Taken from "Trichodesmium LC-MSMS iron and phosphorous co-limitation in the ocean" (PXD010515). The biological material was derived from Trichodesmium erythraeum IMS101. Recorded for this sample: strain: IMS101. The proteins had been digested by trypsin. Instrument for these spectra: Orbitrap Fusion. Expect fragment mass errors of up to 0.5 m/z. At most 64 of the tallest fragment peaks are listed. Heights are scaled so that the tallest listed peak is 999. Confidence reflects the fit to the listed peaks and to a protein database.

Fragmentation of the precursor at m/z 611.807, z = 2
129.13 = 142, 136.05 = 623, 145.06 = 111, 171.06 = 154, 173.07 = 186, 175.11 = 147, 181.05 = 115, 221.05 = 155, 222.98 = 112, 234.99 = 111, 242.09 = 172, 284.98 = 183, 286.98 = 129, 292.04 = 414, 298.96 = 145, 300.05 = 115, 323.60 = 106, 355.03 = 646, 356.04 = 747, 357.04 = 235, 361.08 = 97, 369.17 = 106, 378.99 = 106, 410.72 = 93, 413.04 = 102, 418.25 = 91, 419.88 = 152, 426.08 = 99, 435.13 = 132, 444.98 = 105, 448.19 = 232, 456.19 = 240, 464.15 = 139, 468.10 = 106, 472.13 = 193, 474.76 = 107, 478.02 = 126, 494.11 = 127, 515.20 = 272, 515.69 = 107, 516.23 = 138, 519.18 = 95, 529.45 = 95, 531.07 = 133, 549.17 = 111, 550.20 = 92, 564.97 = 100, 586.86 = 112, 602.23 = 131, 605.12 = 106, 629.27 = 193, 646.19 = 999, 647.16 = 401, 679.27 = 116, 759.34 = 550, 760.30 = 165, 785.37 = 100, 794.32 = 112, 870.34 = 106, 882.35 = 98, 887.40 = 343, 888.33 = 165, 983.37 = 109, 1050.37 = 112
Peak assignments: y1 +R = 175.11; y3 +AD = 361.08; y4 +S = 448.19; y5 +T = 549.17; y6 +P = 646.19; y6^2 = 323.60; y7 +L = 759.34; y8 +Q = 887.40; y9 +Y = 1050.37; b2 +TA = 173.07; b4 +YQ = 464.15; y6-NH3 = 629.27; a2 = 145.06; Imm-Y = 136.05; y6 13C = 647.16; y7 13C = 760.30; y8 13C = 888.33
Proposed peptide: TAYQLPTSADR
Conf.: 99%
Chemical formula: C52H83N15O19; Theoretical neutral mass: 1221.5990 Da; Explained intensity: 38%; Bonds covered: 8 of 10; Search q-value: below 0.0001; Protein match: Pheophorbide a oxygenase (Tery_3793, Q10Y35); Location: 308-318; Taxon: Trichodesmium erythraeum; Precursor neutral mass: 1221.599 Da; Residues whose order the peaks leave open: T1-A2, A9-D10